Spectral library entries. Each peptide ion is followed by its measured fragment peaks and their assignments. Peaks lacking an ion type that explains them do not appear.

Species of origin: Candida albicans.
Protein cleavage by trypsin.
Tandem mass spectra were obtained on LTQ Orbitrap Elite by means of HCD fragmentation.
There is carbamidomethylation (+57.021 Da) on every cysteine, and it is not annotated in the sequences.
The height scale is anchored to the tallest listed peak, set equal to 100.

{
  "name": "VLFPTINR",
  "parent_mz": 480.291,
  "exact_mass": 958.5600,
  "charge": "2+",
  "peak_list": [[120.082, 100, "immonium F"], [600.350, 60, "y5"], [185.166, 51, "a2"], [175.120, 37, "y1"], [213.161, 31, "b2"], [747.419, 27, "y6"], [300.678, 21, "y5++"], [503.297, 18, "y4"], [158.093, 8, "y1-NH3"], [402.249, 6, "y3"], [583.324, 5, "y5-NH3"]]
}
P(correct): 99%

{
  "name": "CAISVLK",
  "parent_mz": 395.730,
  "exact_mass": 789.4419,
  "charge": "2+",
  "peak_list": [[204.081, 100, "a2"], [147.114, 71, "y1"], [129.103, 59, "y1-H2O"], [133.044, 58, "a1"], [260.198, 56, "y2"], [130.087, 49, "y1-NH3"], [232.076, 49, "b2"], [446.300, 46, "y4"], [559.385, 36, "y5"], [282.183, 26, "int(ISV-H2O)"], [630.423, 22, "y6"], [345.161, 17, "b3"], [414.182, 17, "b4-H2O"], [300.193, 17, "int(ISV)"], [187.109, 16, "int(SV)"], [359.268, 11, "y3"], [201.125, 11, "int(IS)"], [254.152, 10, "int(AIS-H2O)"], [159.114, 10, "int(SV-CO)"], [242.188, 9, "y2-H2O"], [157.134, 8, "int(AI-CO)"], [185.130, 7, "int(AI)"], [272.163, 7, "int(AIS)"], [371.231, 6, "int(AISV)"], [173.129, 6, "int(IS-CO)"], [432.194, 5, "b4"], [183.114, 5, "int(IS-H2O)"], [214.066, 5, "b2-H2O"], [317.166, 4, "a3"], [386.725, 4, "parent-H2O++"]]
}
P(correct): 99%

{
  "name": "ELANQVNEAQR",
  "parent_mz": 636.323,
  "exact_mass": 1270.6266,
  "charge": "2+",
  "peak_list": [[215.140, 100, "a2"], [617.304, 88, "y5"], [716.373, 73, "y6"], [1029.513, 45, "y9"], [958.476, 43, "y8"], [175.120, 39, "y1"], [638.315, 38, "b6-NH3"], [243.135, 36, "b2"], [844.432, 33, "y7"], [374.217, 31, "y3"], [186.088, 21, "int(AN)"], [503.261, 16, "y4"], [827.405, 16, "y7-NH3"], [225.125, 14, "b2-H2O"], [102.056, 13, "a1"], [243.110, 13, "int(NQ)"], [303.179, 12, "y2"], [538.266, 12, "b5-H2O"], [296.163, 12, "b3-H2O"], [297.121, 11, "int(NEA-H2O)"], [600.278, 11, "y5-NH3"], [1012.490, 10, "y9-NH3"], [101.072, 9, "immonium Q"], [286.152, 9, "y2-NH3"], [158.094, 8, "y1-NH3"], [244.094, 7, "int(NE)"], [941.454, 7, "y8-NH3"], [410.205, 7, "b4-H2O"], [413.714, 7, "y7-H2O++"], [226.084, 7, "int(NE-H2O)"], [185.130, 6, "int(LA)"], [599.296, 6, "y5-H2O"], [428.216, 6, "b4"], [411.191, 5, "b4-NH3"], [315.132, 5, "int(NEA)"]]
}
P(correct): 99%